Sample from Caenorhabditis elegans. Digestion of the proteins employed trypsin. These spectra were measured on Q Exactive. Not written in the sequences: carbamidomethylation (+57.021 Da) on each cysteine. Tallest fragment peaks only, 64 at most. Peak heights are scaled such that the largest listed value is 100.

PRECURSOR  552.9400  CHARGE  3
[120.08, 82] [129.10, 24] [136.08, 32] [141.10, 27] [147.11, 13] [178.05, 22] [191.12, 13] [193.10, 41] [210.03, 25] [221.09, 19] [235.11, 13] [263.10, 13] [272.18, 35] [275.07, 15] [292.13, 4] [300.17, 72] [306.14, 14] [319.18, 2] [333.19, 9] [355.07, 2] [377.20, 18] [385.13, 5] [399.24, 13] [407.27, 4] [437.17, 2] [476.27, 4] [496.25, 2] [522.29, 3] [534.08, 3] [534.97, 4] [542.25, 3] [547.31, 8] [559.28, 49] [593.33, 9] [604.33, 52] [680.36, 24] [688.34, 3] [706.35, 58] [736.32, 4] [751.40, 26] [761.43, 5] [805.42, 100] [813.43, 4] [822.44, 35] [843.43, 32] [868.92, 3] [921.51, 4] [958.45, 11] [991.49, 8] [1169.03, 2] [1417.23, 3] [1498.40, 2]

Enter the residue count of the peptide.
16 residues in total.

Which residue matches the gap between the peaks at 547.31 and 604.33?
Difference 57.02, in line with glycine (G) (residue mass 57.02).

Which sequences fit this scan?
GYLGEDTVAFGAVTEK
Confidence: 99%

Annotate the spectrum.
{"120.08": "immonium F", "129.10": "y1-H2O+", "136.08": "immonium Y", "147.11": "y1+", "193.10": "a2+", "221.09": "b2+", "377.20": "y3+", "476.27": "y4+", "547.31": "y5+", "604.33": "y6+", "736.32": "b7+", "751.40": "y7+", "822.44": "y8+", "921.51": "y9+"}

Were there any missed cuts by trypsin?
None present.

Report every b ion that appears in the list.
b2 and b7.

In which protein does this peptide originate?
Peptidase A1 domain-containing protein (asp-5, O01532), residues 140 to 155; number of other genes with the same peptide: 1.